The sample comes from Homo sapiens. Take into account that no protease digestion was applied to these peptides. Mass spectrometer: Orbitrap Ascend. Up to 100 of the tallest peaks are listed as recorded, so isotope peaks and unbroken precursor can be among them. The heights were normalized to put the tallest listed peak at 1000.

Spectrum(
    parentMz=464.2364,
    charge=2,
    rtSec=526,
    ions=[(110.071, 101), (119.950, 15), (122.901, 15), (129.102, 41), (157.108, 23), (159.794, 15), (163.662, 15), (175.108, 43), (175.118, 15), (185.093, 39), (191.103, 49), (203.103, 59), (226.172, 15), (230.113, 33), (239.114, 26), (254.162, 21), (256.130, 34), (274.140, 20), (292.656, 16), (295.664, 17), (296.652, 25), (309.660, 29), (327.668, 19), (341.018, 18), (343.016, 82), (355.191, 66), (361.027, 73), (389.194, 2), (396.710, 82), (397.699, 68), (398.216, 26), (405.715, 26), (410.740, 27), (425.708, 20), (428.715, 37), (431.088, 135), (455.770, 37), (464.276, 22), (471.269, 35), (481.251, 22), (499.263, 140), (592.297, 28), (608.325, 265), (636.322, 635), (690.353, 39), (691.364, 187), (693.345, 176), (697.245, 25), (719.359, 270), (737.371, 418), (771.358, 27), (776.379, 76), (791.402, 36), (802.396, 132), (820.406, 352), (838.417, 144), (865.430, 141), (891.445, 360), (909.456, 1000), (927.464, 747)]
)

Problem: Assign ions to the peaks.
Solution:
110.071: imm(H)
191.103: y2
254.162: b2
274.140: y3-H2O
309.660: b6-H2O(2+)
398.216: b4
471.269: a5
481.251: b5-H2O
499.263: b5
608.325: a6
636.322: b6
719.359: b7-H2O
737.371: b7
771.358: y8
820.406: b8-H2O
838.417: b8
927.464: precursor

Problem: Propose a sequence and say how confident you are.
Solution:
* RPGSTHTTA (99%)

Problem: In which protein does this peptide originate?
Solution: Mucin-12 (MUC12, Q9UKN1), residues 670 to 678.

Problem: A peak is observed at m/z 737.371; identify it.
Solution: The peak at m/z 737.371 is b7: the first 7 residues (RPGSTHT), charge 1+.

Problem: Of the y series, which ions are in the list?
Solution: y2 and y8.

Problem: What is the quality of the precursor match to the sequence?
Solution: The calculated m/z equals 464.2358; accordingly, the error equals +1.4 ppm.